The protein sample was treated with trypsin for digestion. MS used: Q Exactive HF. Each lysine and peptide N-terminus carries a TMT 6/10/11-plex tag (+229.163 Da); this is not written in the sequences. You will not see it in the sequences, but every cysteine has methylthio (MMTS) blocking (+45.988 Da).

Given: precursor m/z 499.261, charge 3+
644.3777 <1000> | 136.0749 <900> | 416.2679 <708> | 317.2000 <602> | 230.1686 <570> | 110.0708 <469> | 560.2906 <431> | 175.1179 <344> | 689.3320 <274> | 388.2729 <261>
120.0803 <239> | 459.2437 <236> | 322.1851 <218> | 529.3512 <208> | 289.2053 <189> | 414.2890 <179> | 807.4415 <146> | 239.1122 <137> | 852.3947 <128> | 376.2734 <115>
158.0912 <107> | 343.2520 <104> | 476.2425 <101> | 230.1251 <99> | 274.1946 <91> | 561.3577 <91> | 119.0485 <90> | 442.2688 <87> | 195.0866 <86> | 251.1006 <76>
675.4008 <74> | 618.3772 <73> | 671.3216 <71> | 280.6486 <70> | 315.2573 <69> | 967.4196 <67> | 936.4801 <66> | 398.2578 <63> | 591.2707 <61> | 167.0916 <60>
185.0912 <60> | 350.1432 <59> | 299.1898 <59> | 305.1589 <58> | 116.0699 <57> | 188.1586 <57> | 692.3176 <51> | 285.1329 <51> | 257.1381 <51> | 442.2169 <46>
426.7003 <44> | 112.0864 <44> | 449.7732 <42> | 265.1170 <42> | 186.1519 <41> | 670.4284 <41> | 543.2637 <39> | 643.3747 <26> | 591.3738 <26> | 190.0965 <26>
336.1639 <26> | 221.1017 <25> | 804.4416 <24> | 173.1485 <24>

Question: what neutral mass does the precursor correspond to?
The neutral mass is 1494.761 Da, from (m/z − 1.00728) × 3.

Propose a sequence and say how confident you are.
SVIDYQ(+0.98)THFR
Confidence in the match: firm

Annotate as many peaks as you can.
644.3777 (b4), 136.0749 (imm. Y), 416.2679 (b2), 317.2000 (b1), 230.1686 (cleaved tag), 110.0708 (imm. H), 560.2906 (y4), 175.1179 (y1), 689.3320 (y5), 388.2729 (a2), 120.0803 (imm. F), 459.2437 (y3), 322.1851 (y2), 529.3512 (b3), 289.2053 (a1), 807.4415 (b5), 239.1122 (int TH), 852.3947 (y6), 158.0912 (y1-NH3), 230.1251 (y3²⁺), 671.3216 (y5-H2O), 280.6486 (y4²⁺), 967.4196 (y7), 936.4801 (b6), 398.2578 (b2-H2O), 305.1589 (y2-NH3), 285.1329 (int HF), 257.1381 (int HF-CO), 442.2169 (y3-NH3), 426.7003 (y6²⁺), 112.0864 (imm. R-NH3), 543.2637 (y4-NH3), 336.1639 (y5-H2O²⁺), 221.1017 (int TH-H2O)

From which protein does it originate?
Transmembrane emp24 domain-containing protein 7 (Tmed7, D3ZTX0, Rattus norvegicus), residues 162 to 171 (not unique: other genes encoding it, 1).

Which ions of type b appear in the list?
b1, b2, b3, b4, b5 and b6.